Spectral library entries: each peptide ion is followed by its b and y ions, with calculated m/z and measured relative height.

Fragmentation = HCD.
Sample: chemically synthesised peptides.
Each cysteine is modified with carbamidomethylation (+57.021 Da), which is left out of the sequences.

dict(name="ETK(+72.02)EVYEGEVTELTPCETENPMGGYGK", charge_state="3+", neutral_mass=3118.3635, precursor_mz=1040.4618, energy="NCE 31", ions={
    147.113: (0.141, "y1"),
    204.134: (0.379, "y2"),
    231.098: (0.266, "b2"),
    330.166: (0.314, "b5++"),
    367.198: (0.123, "y3"),
    424.219: (0.083, "y4"),
    431.214: (0.122, "b3"),
    481.241: (0.395, "y5"),
    560.256: (0.251, "b4"),
    569.251: (0.018, "b9++"),
    612.281: (0.061, "y6"),
    659.325: (0.442, "b5"),
    669.309: (0.182, "b11++"),
    709.334: (1.000, "y7"),
    733.830: (0.072, "b12++"),
    770.824: (0.031, "y14++"),
    822.388: (0.258, "b6"),
    823.377: (0.139, "y8"),
    891.887: (0.019, "y16++"),
    951.431: (0.471, "b7"),
    952.419: (0.208, "y9"),
    1053.467: (0.177, "y10"),
    1137.495: (0.193, "b9"),
    1149.004: (0.034, "b19++"),
    1182.510: (0.193, "y11"),
    1236.563: (0.122, "b10"),
    1337.611: (0.022, "b11"),
    1377.094: (0.089, "b24++"),
    1680.785: (0.035, "b14")
})

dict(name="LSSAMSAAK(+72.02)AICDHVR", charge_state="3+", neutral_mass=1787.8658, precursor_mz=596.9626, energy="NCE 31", ions={
    175.119: (0.365, "y1"),
    201.123: (0.505, "b2"),
    206.127: (0.009, "y3++"),
    274.187: (0.113, "y2"),
    288.155: (1.000, "b3"),
    343.656: (0.026, "y5++"),
    411.246: (0.306, "y3"),
    435.716: (0.017, "y7++"),
    526.273: (0.158, "y4"),
    571.293: (0.009, "y9++"),
    577.265: (0.010, "b6"),
    686.304: (0.025, "y5"),
    689.821: (0.023, "b13++"),
    719.339: (0.031, "b8"),
    794.882: (0.006, "y14++"),
    799.388: (0.024, "y6"),
    870.425: (0.005, "y7"),
    990.492: (0.026, "b10")
})

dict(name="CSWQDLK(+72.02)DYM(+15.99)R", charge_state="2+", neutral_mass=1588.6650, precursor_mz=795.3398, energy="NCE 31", ions={
    175.119: (0.636, "y1"),
    322.154: (0.120, "y2"),
    400.684: (0.030, "y5++"),
    485.218: (0.496, "y3"),
    495.721: (0.015, "b7++"),
    600.245: (0.672, "y4"),
    715.324: (0.019, "y10++"),
    800.361: (0.407, "y5"),
    913.445: (0.432, "y6"),
    1028.472: (1.000, "y7"),
    1156.530: (0.521, "y8"),
    1342.610: (0.188, "y9")
})

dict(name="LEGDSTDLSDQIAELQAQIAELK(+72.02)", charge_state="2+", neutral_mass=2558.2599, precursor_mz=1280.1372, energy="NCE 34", ions={
    243.134: (0.510, "b2"),
    415.182: (0.260, "b4"),
    461.261: (0.337, "y3"),
    532.298: (0.750, "y4"),
    645.382: (0.396, "y5"),
    718.289: (0.510, "b7"),
    773.440: (0.375, "y6"),
    844.477: (0.511, "y7"),
    972.536: (0.330, "y8"),
    1085.620: (0.699, "y9"),
    1214.663: (0.697, "y10"),
    1285.700: (1.000, "y11")
})